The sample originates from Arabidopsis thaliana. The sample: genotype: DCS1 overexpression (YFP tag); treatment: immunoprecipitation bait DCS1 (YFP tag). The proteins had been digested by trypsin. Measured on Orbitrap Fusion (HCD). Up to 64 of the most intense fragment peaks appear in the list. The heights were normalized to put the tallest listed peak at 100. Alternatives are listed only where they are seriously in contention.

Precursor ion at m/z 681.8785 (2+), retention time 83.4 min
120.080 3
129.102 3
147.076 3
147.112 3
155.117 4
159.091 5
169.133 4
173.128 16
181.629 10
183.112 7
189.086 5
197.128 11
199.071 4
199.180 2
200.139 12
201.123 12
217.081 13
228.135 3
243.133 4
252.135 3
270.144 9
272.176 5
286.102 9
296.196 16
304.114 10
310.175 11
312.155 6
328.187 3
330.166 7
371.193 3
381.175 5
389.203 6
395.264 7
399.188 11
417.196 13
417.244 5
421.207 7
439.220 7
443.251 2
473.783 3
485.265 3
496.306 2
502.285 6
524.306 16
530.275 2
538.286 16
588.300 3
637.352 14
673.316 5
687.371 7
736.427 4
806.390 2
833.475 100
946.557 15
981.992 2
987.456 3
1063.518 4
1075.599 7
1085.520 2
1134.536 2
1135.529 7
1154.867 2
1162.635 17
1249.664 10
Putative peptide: LSSELPVVVEYK
Confidence: high
PTMs: none | Observed mass: 1361.742 Da
Peak annotations: y(1)-H2O (129.102); y(1) (147.112); internal PV-CO (169.133); a(2) (173.128); b(2)-H2O (183.112); internal SE-CO (189.086); internal PV (197.128); internal SE-H2O (199.071); b(2) (201.123); internal SE (217.081); internal EL (243.133); b(3)-H2O (270.144); internal SSE-H2O (286.102); internal PVV (296.196); internal SSE (304.114); y(2) (310.175); internal SEL-H2O (312.155); internal VVE (328.187); internal SEL (330.166); a(4) (389.203); internal PVVV (395.264); b(4)-H2O (399.188); b(4) (417.196); y(7)²⁺ (417.244); y(3)-H2O (421.207); y(3) (439.220); y(8)²⁺ (473.783); a(5) (502.285); internal PVVVE (524.306); b(5) (530.275); y(4) (538.286); y(5) (637.352); internal PVVVEY (687.371); y(6) (736.427); y(7) (833.475); y(8) (946.557); y(9) (1075.599); y(10) (1162.635); y(11) (1249.664)